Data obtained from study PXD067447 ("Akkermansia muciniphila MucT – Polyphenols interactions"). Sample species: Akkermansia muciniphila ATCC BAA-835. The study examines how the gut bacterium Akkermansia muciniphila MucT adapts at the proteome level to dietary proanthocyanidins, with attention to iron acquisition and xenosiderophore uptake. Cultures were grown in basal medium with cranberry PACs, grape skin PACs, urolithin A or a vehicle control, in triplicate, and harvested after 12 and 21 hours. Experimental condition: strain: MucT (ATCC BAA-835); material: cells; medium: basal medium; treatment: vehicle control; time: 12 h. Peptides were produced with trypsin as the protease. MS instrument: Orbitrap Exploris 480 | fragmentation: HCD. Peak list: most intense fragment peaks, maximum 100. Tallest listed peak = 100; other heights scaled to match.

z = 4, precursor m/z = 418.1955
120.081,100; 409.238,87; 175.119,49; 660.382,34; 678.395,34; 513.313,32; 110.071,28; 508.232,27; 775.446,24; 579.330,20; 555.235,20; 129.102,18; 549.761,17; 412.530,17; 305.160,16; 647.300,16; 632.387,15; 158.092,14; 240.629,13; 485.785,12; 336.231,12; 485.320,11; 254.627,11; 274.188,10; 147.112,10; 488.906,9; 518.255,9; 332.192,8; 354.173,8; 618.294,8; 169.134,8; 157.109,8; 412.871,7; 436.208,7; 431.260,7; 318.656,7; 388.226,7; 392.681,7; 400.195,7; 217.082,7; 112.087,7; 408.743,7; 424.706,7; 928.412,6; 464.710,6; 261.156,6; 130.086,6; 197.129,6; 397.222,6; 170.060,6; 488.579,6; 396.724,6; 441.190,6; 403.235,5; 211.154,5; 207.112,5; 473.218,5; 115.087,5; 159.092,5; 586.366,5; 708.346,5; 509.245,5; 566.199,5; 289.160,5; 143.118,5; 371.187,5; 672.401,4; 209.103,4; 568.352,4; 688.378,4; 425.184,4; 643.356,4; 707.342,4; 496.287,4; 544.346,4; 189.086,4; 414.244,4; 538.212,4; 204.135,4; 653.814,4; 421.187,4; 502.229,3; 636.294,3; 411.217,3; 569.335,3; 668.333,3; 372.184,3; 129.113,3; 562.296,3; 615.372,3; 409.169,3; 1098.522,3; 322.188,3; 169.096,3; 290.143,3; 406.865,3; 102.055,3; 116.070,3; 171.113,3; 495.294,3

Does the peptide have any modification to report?
No, nothing to report.

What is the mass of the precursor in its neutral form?
1668.753 Da, i.e. (m/z − 1.00728) × 4.

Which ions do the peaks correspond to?
175.12 → y1 +R
274.19 → y2 +V
403.24 → y3 +E
518.26 → y4 +D
647.30 → y5 +E
392.68 → y6++ +H
421.19 → y7++ +G
928.41 → y8 +S
464.71 → y8++
1098.52 → y10 +GI
549.76 → y10++
618.29 → y11++ +H
412.53 → y11+++
653.81 → y12++ +A
436.21 → y12+++
508.23 → y14+++ +SE
157.11 → y1-H2O
158.09 → y1-NH3
207.11 → a2
102.06 → imm. E
110.07 → imm. H
112.09 → imm. R-NH3
120.08 → imm. F
129.11 → imm. R

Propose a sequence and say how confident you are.
FSEAHGISGHEDEVR, probability 99%